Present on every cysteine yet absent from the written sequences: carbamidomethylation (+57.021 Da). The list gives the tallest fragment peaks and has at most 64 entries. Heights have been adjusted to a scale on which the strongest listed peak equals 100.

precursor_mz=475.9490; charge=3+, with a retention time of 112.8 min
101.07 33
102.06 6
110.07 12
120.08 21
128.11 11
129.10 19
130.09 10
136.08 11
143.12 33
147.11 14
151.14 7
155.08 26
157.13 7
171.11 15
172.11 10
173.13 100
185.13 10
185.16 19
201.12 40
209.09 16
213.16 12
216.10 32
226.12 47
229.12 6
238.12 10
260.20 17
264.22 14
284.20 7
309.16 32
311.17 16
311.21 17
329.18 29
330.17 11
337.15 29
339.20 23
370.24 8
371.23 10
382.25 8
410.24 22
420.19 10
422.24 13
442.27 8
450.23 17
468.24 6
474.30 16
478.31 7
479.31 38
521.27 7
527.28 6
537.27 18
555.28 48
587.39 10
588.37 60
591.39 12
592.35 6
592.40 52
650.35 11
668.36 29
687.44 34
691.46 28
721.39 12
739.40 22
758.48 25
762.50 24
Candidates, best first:
- TVEPGALAVLSQLK (0.99)
Elemental formula: C64H112N16O20
Monoisotopic mass: 1424.8239 Da
Precursor mass error: +0.9 ppm
Cleavages seen: 9 of 13
Protein match: Immunoglobulin superfamily containing leucine-rich repeat protein 2 (ISLR2, Q6UXK2)
Position in protein: 89-102
Taxon: Homo sapiens
Neutral mass: 1424.825 Da
Residues the ladder does not order: P4-A6, L10-Q12
Fragment assignments: {"101.07": "Q immonium", "102.06": "E immonium", "129.10": "y1-H2O", "130.09": "y1-NH3", "147.11": "y1", "173.13": "a2", "201.12": "b2", "226.12": "int PGA", "260.20": "y2", "284.20": "int LAV", "311.17": "int LSQ-H2O", "329.18": "int LSQ", "330.17": "b3", "339.20": "int PGAL", "370.24": "y3-H2O", "371.23": "y3-NH3", "410.24": "int PGALA", "442.27": "y13^3", "527.28": "a6", "537.27": "b6-H2O", "555.28": "b6", "588.37": "y5", "650.35": "b7-H2O", "668.36": "b7", "687.44": "y6", "721.39": "b8-H2O", "739.40": "b8", "758.48": "y7"}

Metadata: Organism of origin: Homo sapiens. Sample details: strain: SH-SY5Y; material: cells; genotype: tetracycline-inducible TrkA expression, induced; treatment: NGF, unstimulated control (SILAC mix); method: Q Exactive, triple SILAC labelling; extract: whole proteome, fractionated; silac time points: 0, 24, 48 h; fraction: F3. Proteolysis was carried out with trypsin. MS/MS fragmentation: HCD.